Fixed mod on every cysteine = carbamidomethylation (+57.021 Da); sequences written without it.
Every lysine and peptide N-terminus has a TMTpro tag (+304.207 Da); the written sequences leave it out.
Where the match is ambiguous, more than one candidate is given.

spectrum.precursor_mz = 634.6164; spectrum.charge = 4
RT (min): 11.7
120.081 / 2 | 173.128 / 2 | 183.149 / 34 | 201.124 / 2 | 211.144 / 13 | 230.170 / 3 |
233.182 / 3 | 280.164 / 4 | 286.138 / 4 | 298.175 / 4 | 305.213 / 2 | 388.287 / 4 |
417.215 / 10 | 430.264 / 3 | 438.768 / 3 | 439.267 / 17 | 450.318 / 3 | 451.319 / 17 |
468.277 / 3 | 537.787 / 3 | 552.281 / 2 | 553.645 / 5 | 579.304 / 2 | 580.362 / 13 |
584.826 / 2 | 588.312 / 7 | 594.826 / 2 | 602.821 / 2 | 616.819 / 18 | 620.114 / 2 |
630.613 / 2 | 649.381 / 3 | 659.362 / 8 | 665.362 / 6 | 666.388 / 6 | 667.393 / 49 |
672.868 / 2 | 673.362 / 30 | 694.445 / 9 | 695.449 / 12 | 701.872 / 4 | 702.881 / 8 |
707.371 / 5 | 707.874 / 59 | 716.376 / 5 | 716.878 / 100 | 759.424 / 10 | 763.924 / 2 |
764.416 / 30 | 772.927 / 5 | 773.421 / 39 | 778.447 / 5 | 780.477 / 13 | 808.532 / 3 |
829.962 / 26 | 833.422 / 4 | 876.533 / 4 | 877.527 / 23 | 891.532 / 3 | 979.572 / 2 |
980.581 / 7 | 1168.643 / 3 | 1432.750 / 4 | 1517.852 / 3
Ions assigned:
451.319 → y_1
580.362 → y_2
667.393 → y_3
780.477 → y_4
877.527 → y_5
439.267 → y_5++
833.422 → b_4
417.215 → b_4++
537.787 → b_6++
588.312 → b_7++
616.819 → b_8++
673.362 → b_9++
1432.750 → b_10
716.878 → b_10++
773.421 → b_11++
829.962 → b_12++
649.381 → y_3-H2O
430.264 → y_5-H2O++
579.304 → b_7-H2O++
707.874 → b_10-H2O++
764.416 → b_11-H2O++
173.128 → int(LS-CO)
183.149 → int(LP-CO)
201.124 → int(LS)
211.144 → int(LP)
280.164 → int(PLS-H2O)
298.175 → int(PLS)
305.213 → cleaved tag
Best candidate: CRPDQLTGLSLLPLSEK - confident, 99%
Modifications: only the fixed ones; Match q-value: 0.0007; From protein: Plectin (PLEC, Q15149); Taxon: Homo sapiens; Precursor neutral mass: 2534.436 Da; Order taken from the database: C1-D4, Q5-L6

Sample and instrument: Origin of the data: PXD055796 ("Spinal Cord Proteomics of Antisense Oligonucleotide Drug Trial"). Sampled organism(s): Homo sapiens. Experimental condition: run type: fraction series; material: spinal cord tissue; extract: high-pH reversed-phase peptide fraction; fraction: 23. The peptides result from digestion with trypsin. Fragmentation: HCD; instrument: Orbitrap Astral.